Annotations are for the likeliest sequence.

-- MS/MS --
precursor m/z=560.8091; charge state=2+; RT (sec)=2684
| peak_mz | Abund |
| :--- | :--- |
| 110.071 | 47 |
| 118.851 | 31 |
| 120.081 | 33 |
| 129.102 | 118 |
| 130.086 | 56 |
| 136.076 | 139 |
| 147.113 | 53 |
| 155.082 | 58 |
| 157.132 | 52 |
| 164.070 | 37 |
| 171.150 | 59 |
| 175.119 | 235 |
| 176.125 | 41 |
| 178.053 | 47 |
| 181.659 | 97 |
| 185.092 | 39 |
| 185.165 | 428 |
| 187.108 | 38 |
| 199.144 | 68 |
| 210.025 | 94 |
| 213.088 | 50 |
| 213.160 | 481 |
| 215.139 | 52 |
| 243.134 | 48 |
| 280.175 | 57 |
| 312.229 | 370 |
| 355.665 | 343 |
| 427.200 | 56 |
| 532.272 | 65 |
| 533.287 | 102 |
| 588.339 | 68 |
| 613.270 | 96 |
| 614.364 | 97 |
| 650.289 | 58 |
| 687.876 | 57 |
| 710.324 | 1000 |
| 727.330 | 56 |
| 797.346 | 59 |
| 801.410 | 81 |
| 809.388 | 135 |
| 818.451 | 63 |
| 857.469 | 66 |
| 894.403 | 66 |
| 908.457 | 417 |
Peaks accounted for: imm. H 110.071 | internal PG 155.082 | internal VV-CO 171.150 | y1+ 175.119 | a2+ 185.165 | internal VV 199.144 | b2+ 213.160 | b3+ 312.229 | y6++ 355.665 | y3+ 427.200 | y5+ 613.270 | y6+ 710.324 | y7+ 809.388 | y8+ 908.457
Hits:
  LVVVPGEHDR: 99%
Modified residues: none; Formula: C49H81N15O15; Theoretical neutral mass: 1119.6037 Da; Precursor mass error: -0.0 ppm; Matched intensity: 66%; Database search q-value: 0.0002; Residues the ladder does not order: L1-V2, G6-E7, H8-D9

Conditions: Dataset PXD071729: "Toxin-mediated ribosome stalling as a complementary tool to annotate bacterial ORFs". The sample derives from Mycobacterium tuberculosis H37Rv. For digestion, trypsin was used. Instrument | Orbitrap Eclipse.